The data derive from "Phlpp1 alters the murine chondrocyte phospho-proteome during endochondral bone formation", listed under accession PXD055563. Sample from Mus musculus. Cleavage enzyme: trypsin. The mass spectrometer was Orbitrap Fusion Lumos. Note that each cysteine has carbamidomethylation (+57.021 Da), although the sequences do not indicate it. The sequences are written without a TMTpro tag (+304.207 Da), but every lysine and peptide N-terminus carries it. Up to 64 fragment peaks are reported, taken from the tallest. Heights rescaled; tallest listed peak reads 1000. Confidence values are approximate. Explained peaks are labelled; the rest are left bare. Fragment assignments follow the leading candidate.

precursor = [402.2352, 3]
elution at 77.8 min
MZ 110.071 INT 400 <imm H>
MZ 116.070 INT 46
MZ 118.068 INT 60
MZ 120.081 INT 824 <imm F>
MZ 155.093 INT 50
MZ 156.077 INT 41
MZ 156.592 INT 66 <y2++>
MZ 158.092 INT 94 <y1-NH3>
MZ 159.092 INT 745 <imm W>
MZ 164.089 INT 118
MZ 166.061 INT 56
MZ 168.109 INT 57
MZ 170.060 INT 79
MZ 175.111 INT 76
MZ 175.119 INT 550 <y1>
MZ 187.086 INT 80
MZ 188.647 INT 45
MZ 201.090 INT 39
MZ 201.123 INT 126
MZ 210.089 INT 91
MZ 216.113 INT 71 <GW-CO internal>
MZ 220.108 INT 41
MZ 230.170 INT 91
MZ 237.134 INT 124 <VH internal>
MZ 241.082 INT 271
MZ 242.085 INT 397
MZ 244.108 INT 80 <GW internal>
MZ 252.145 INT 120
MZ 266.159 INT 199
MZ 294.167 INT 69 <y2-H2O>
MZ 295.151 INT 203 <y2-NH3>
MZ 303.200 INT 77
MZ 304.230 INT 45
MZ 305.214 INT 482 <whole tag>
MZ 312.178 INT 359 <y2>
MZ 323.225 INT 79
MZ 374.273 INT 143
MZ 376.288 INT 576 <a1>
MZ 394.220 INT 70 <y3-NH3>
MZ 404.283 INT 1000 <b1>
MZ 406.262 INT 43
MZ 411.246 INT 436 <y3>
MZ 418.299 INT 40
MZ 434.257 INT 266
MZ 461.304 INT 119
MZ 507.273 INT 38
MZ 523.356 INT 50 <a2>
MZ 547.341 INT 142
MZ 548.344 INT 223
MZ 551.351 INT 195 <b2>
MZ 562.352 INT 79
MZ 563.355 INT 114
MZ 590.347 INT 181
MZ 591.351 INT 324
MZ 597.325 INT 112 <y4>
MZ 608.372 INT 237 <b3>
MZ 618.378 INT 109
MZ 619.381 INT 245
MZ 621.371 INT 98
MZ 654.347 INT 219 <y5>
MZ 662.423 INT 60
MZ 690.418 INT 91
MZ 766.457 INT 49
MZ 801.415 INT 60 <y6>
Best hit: VFGWVHR
How sure: very strong
Mods: only the fixed ones; Calculated monoisotopic mass: 1203.6838 Da; Precursor error: +0.0 ppm; Bond coverage: 6 of 6; Protein: Asparagine--tRNA ligase, cytoplasmic (Nars1, Q8BP47); Position in protein: 141-147; Neutral mass: 1203.684 Da; Residues the ladder does not order: none